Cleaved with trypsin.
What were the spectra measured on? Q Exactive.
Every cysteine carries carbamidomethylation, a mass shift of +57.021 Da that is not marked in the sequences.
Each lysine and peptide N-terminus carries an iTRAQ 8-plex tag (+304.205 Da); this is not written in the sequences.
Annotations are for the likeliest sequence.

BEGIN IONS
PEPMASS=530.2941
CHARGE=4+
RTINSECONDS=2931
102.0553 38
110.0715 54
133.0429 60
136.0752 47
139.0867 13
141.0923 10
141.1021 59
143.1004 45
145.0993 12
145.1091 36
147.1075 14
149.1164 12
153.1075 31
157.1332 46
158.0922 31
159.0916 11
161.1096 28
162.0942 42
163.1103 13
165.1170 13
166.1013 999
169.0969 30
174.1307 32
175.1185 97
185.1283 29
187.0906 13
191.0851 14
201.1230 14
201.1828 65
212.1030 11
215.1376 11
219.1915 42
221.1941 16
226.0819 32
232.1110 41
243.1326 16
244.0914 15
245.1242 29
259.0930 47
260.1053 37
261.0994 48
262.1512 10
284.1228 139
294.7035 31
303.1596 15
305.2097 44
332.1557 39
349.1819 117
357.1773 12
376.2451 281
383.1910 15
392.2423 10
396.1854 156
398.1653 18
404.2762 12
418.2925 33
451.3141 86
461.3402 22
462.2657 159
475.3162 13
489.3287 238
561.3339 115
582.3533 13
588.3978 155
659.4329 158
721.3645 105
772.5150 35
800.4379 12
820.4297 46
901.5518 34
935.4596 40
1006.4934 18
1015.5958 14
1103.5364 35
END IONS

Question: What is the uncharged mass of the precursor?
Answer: The m/z less the proton mass (1.00728), all multiplied by 4, is 2117.147 Da.

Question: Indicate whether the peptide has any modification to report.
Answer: None to report.

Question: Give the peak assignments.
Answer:
m/z 175.1185: y1 +R
m/z 262.1512: y2 +S
m/z 349.1819: y3 +S
m/z 462.2657: y4 +I
m/z 561.3339: y5 +V
m/z 721.3645: y6 +C
m/z 820.4297: y7 +V
m/z 935.4596: y8 +D
m/z 1006.4934: y9 +A
m/z 1103.5364: y10 +P
m/z 376.2451: b1 +A
m/z 489.3287: b2 +I
m/z 588.3978: b3 +V
m/z 659.4329: b4 +A
m/z 772.5150: b5 +I
m/z 901.5518: b6 +E
m/z 1015.5958: b7 +N
m/z 158.0922: y1-NH3
m/z 245.1242: y2-NH3
m/z 332.1557: y3-NH3
m/z 461.3402: a2
m/z 284.1228: int. PAD
m/z 357.1773: int. IEN
m/z 383.1910: int. PADV
m/z 398.1653: int. NPAD
m/z 102.0553: imm. E
m/z 133.0429: imm. C(cam)
m/z 305.2097: intact tag

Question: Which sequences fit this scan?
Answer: AIVAIENPADVCVISSR 0.99